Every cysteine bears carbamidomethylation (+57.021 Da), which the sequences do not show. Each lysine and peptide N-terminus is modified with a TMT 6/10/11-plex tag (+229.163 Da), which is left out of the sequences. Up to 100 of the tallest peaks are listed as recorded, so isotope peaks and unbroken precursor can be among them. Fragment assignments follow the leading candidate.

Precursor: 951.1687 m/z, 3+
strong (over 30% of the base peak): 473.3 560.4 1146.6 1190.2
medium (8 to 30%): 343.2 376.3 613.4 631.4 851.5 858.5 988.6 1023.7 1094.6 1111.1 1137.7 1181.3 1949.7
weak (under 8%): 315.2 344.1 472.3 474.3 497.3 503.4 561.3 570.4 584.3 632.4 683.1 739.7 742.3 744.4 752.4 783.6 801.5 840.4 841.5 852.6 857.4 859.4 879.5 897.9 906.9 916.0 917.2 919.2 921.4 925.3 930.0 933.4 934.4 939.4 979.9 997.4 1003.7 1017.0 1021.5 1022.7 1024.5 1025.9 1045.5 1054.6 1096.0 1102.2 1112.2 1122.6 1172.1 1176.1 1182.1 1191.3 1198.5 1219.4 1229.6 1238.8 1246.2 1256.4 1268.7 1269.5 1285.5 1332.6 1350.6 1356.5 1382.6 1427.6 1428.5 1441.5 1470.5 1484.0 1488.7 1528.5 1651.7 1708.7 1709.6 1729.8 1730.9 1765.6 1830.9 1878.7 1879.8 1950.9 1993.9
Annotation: 376.3: y1 | 473.3: y2 | 560.4: y3 | 631.4: y4 | 744.4: y5 | 801.5: y6 | 858.5: y7 | 1021.5: y8 | 1122.6: y9 | 343.2: b1 | 497.3: b3 | 584.3: b4 | 752.4: b6 | 851.5: b7 | 1023.7: b9 | 1094.6: b10 | 1268.7: b12 | 1382.6: b13 | 742.3: b14++ | 1729.8: b16 | 1830.9: b17 | 916.0: b17++ | 1993.9: b18 | 997.4: b18++ | 1025.9: b19++ | 1054.6: b20++ | 1111.1: b21++ | 1146.6: b22++ | 1190.2: b23++ | 613.4: y4-H2O | 840.4: y7-H2O | 1246.2: y24-H2O++ | 988.6: b18-H2O++ | 1017.0: b19-H2O++ | 1045.5: b20-H2O++ | 1102.2: b21-H2O++ | 1137.7: b22-H2O++ | 1181.3: b23-H2O++ | 1229.6: b24-H2O++ | 315.2: a1 | 474.3: y2 13C | 561.3: y3 13C | 632.4: y4 13C | 841.5: y7-H2O 13C | 852.6: b7 13C | 859.4: y7 13C | 1024.5: b9 13C | 1269.5: b12 13C | 1730.9: b16 13C
Peptide candidates:
1. IPGSPAVTAASSNTDMTYGGLASPK (prob. 0.99)
Precursor error: +0.1 ppm | Intensity explained: 79% | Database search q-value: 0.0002

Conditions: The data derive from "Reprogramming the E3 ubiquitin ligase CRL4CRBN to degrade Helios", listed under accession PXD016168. The biological source of the sample is Homo sapiens. Conditions of this sample: run type: fraction series; strain: Jurkat; material: cells; health: T-cell acute lymphoblastic leukemia cell line; time: 4 hours; tmt channels: vehicle (DMSO) x3, ALV1 1 µM, ALV2 1 µM; fraction: 4. The digesting enzyme was trypsin. Instrument: Orbitrap Fusion Lumos (fragmentation by CID). Fragment tolerance: 0.5 m/z.